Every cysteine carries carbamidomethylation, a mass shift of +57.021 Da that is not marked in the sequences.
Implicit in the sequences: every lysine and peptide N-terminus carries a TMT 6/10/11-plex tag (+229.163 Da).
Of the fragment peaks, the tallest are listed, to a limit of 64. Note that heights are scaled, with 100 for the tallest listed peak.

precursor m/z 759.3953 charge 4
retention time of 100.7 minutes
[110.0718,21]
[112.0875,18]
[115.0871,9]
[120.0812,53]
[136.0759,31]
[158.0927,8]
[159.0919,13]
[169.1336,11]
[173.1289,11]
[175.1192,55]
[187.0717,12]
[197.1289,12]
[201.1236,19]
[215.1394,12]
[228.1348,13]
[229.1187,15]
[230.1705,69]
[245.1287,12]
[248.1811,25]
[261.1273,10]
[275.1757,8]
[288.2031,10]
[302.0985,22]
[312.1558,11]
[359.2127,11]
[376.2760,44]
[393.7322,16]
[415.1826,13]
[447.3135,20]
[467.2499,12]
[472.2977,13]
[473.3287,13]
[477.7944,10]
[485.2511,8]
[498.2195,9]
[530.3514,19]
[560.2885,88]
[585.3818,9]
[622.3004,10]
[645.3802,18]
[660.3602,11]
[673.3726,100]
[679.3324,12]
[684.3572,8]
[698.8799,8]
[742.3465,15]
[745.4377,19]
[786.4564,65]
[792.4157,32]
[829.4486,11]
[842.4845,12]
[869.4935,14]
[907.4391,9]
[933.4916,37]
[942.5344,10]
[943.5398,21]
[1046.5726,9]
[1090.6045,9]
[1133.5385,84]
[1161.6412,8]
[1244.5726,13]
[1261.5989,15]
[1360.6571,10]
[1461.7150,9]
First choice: ASGDILM[Oxidation]ILDADLTVQPEDLGHFYR [0.99]
Elemental formula: C132[13C]4H213N32[15N]O43S
Monoisotopic mass: 3033.5320 Da
Precursor error: +6.6 ppm
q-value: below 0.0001
Order not fixed by the main ion series: A1-D4, L9-L13, P17-E18, G21-H22, F23-Y24
Interpreted peaks:
- b5, 673.3726
- b4, 560.2885
- y9, 1133.5385
- whole tag, 230.1705
- b6, 786.4564
- y1, 175.1192
- imm F, 120.0812
- b7, 933.4916
- y6, 792.4157
- imm Y, 136.0759
- internal DAD, 302.0985
- imm H, 110.0718
- internal TV, 201.1236
- a5, 645.3802
- imm R-NH3, 112.0875
- y10, 1261.5989
- internal DI, 229.1187
- b7-CH4SO, 869.4935
- internal LDAD, 415.1826
- y10-NH3, 1244.5726
- internal VQ, 228.1348
- internal LT, 215.1394
- internal LT-H2O, 197.1289
- y5, 679.3324
- internal DA, 187.0717
- internal TV-CO, 173.1289
- y11, 1360.6571
- internal LM[Oxidation], 261.1273
- y12, 1461.7150
- y7, 907.4391
- b8, 1046.5726
- y1-NH3, 158.0927
- y3, 485.2511

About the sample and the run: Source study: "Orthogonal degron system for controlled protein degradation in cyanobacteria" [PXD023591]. The sample analysed here came from Synechococcus elongatus PCC 7942 = FACHB-805. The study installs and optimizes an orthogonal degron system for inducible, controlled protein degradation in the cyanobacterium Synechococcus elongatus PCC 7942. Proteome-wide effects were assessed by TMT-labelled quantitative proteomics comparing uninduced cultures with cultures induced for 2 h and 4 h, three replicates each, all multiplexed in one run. Recorded for this sample: strain: PCC 7942; method: TMT labelling, nanoLC-MS/MS Q Exactive HF-X, HCD DDA; mixed conditions: uninduced, 2 h induced, 4 h induced degron system (3 replicates each). Protein cleavage by trypsin.